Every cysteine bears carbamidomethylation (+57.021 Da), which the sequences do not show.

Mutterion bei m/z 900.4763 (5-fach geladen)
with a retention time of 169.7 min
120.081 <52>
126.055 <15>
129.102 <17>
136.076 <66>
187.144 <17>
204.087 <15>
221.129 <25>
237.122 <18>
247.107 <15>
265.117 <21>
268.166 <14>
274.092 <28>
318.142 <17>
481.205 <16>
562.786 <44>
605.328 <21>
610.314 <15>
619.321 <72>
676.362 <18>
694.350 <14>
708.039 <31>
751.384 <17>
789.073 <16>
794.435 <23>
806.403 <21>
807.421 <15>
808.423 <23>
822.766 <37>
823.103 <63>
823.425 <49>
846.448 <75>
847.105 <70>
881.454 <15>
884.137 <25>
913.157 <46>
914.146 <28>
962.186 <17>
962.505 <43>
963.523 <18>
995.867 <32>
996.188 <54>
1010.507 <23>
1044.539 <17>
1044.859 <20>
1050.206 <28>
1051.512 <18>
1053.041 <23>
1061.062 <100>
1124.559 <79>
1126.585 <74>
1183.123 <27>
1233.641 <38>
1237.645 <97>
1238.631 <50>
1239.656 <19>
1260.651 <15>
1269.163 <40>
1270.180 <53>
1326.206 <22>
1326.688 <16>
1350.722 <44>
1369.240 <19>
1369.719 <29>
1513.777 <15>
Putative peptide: DTTILHLSENLLYTFSLATLMPYTRLTQLNLDRCELTK
Estimated probability: 90%
Also possible: -
Theoretical neutral mass: 4497.3288 Da
Mass error: +3.6 ppm
Matched intensity: 62%
From protein: Platelet glycoprotein Ib alpha chain (GP1BA, P07359)
Location: 48-85
Precursor neutral mass: 4497.345 Da
Ion assignments: 120.081 imm F, 129.102 y1-H2O, 136.076 imm Y, 237.122 int YT-CO, 247.107 int YT-H2O, 265.117 int YT, 562.786 b10^2+, 610.314 b11-H2O^2+, 619.321 b11^2+, 751.384 y18^3+, 789.073 y19^3+, 794.435 b7, 806.403 y6, 822.766 y20^3+, 823.103 y20^3+ isotope, 846.448 y21^3+, 881.454 b15^2+, 884.137 y22^3+, 913.157 y23^3+, 962.186 y24^3+, 995.867 y25^3+, 1010.507 b9, 1050.206 y26^3+, 1061.062 y17^2+, 1124.559 b10, 1126.585 y18^2+, 1183.123 y19^2+, 1233.641 y20^2+, 1237.645 b11, 1260.651 y21-NH3^2+, 1269.163 y21^2+, 1350.722 b12, 1369.240 y23^2+, 1513.777 b13

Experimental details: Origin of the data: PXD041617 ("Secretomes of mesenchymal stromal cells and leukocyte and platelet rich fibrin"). This sample is of Homo sapiens origin. Conditions of this sample: material: L-PRF conditioned medium; extract: conditioned medium, 3 kDa ultrafiltration. The peptides result from digestion with trypsin. Mass spectrometer: LTQ Orbitrap Elite. Fragmentation method: HCD.